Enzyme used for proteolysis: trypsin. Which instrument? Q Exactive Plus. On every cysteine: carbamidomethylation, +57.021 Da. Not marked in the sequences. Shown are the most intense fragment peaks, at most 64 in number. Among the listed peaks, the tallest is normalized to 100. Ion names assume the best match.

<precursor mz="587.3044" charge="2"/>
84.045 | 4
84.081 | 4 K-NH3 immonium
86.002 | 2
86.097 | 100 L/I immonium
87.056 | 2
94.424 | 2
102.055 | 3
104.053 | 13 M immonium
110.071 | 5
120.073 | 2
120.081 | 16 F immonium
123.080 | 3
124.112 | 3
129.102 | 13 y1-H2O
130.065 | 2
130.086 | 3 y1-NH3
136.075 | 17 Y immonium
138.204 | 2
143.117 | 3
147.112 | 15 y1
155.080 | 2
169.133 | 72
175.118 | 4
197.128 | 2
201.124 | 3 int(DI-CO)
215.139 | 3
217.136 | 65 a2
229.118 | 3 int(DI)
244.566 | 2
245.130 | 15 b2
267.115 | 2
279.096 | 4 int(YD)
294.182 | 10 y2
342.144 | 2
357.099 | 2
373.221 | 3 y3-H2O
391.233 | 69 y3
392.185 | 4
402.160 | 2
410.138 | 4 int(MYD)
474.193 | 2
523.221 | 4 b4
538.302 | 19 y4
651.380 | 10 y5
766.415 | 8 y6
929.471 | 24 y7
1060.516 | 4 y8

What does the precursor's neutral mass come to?
Mass (neutral) 1172.594 Da, computed as (m/z − 1.00728) × 2.

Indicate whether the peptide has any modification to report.
No, none.

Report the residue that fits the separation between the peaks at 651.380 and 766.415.
A gap of 115.035 fits aspartate (D), residue mass 115.027.

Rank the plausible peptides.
{"IMYDIFPFK": "confident"}